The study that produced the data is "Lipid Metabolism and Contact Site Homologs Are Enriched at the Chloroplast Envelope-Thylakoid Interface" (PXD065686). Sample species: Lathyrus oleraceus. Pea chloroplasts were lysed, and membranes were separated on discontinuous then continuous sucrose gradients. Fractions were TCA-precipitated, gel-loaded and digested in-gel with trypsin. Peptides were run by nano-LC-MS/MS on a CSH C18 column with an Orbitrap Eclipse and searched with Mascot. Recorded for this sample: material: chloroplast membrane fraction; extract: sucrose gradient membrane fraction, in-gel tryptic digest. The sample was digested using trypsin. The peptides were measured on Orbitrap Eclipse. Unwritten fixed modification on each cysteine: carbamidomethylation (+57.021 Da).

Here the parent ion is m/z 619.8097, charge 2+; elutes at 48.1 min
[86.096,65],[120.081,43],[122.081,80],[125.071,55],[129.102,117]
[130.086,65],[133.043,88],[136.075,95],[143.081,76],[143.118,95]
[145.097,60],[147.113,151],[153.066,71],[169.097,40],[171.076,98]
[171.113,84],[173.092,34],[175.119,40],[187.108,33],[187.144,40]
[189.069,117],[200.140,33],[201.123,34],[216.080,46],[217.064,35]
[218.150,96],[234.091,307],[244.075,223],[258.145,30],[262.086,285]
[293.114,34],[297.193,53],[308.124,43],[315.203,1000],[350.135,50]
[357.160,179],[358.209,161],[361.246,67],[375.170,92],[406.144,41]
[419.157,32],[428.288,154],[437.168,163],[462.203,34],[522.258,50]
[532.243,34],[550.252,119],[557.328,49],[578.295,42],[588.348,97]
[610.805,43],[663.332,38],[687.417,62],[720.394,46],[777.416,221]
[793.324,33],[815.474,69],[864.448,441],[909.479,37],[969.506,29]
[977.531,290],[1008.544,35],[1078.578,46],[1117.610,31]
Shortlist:
- CTLSGYEIPAK - 0.99
Theoretical neutral mass: 1237.6013 Da; Intensity explained: 70%; Bonds covered: 10 of 10; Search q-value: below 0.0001
Peak annotations:
86.096,immonium L/I
129.102,y1-H2O
130.086,y1-NH3
133.043,a1
136.075,immonium Y
147.113,y1
169.097,internal PA
200.140,y2-H2O
201.123,y2-NH3
218.150,y2
234.091,a2
244.075,b2-H2O
258.145,internal LSG
262.086,b2
293.114,internal YE
297.193,y3-H2O
308.124,internal SGY
315.203,y3
350.135,internal GYE
357.160,b3-H2O
375.170,b3
428.288,y4
437.168,internal SGYE
462.203,b4
557.328,y5
610.805,parent-H2O²⁺
720.394,y6
777.416,y7
793.324,b7-H2O
864.448,y8
977.531,y9
1078.578,y10